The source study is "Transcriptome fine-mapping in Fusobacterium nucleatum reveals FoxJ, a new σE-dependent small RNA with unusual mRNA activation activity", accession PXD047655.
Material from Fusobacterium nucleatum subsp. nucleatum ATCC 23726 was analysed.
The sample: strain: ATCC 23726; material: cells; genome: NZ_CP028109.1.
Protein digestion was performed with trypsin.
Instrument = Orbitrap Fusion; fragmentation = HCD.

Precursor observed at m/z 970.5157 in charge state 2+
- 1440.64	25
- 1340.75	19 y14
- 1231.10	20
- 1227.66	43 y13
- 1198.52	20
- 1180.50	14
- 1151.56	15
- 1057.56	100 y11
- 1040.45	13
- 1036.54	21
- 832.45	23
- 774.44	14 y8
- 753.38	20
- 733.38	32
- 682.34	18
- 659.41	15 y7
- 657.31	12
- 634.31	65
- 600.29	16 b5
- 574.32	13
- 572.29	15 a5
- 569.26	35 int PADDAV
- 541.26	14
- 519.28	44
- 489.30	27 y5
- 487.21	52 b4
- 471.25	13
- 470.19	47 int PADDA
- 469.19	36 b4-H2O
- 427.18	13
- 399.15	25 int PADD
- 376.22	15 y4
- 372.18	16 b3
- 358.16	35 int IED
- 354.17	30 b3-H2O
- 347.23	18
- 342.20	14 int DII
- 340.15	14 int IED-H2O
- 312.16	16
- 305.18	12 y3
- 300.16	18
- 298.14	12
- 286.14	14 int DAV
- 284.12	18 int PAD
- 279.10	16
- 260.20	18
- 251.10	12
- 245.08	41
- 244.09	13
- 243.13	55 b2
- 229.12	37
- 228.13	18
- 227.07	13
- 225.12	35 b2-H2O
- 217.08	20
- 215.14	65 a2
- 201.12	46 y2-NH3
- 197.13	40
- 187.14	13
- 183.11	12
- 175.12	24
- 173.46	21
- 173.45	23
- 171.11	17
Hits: {"EIEDIIGLPADDAVLASAK": 0.50, "EIEDIIGIPADDAVLASAK": 0.50}
These differ only by I and L, which have the same mass.
Neutral mass: 1939.017 Da
Further peaks fit a co-eluting peptide: ELEVESVDGYELGQEIK (2+), giving y2 260.20, b4 471.25, y5 574.32, y9 1036.54, y10 1151.56